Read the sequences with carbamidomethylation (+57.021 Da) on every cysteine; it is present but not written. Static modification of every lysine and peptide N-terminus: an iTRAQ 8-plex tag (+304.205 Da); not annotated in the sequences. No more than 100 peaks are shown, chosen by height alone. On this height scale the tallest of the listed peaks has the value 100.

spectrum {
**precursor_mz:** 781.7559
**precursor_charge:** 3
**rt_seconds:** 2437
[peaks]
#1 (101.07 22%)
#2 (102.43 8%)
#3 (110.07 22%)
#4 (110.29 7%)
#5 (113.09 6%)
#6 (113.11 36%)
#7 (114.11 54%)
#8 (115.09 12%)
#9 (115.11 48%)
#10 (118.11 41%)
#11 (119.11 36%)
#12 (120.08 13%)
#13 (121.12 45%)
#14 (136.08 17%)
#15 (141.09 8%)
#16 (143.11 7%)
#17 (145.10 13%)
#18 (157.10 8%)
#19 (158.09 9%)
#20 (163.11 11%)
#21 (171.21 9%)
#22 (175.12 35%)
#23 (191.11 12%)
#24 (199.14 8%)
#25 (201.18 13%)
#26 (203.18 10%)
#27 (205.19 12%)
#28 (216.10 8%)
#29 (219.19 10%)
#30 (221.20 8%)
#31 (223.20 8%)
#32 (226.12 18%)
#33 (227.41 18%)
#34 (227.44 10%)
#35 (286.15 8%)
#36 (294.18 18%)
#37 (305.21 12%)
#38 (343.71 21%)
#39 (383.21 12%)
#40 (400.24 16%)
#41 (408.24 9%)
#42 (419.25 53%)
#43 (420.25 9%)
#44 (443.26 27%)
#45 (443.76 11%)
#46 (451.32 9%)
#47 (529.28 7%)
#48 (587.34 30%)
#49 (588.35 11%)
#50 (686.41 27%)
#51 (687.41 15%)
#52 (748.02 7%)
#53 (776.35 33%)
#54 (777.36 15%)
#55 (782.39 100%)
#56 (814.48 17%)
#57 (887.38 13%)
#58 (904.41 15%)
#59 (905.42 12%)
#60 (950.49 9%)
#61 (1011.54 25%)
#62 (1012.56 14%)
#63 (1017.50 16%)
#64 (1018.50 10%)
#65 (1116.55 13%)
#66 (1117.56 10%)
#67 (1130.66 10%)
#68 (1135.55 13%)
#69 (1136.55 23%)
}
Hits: {"NPAVQAGSVVVLQGGEETQR": "90%"}
Monoisotopic mass: 2342.2497 Da
Precursor mass error: -1.6 ppm
Share of listed intensity explained: 53%
Stretches of unproven order: P2-A3, A6-V10, G14-Q19
Fragment ions: 175.12 = y1, 776.35 = y7, 904.41 = y8, 1017.50 = y9, 1116.55 = y10, 419.25 = b1, 587.34 = b3, 686.41 = b4, 814.48 = b5, 158.09 = y1-NH3, 286.15 = y2-NH3, 887.38 = y8-NH3, 1011.54 = b8-H2O, 216.10 = int. AGS, 101.07 = imm. Q, 113.11 = reporter ion, 114.11 = reporter ion, 115.11 = reporter ion, 118.11 = reporter ion, 119.11 = reporter ion, 121.12 = reporter ion, 420.25 = b1+i, 588.35 = b3+i, 687.41 = b4+i, 905.42 = y8+i, 1012.56 = b8-H2O+i, 1018.50 = y9+i, 1117.56 = y10+i

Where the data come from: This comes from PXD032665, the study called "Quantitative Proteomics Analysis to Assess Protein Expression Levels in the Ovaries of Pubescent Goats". The biological source of the sample is Capra hircus. Ovarian proteins extracted, trypsin digested, iTRAQ labelled and pooled; Easy-nLC 1200 C18 nano-LC (60 min gradient) coupled to Orbitrap Exploris 480, nano-ESI positive, data-dependent acquisition with HCD. Recorded for this sample: strain: Anhui white goat; material: ovary; itraq mix: prepubertal and pubertal ovaries. Digestion was done with trypsin.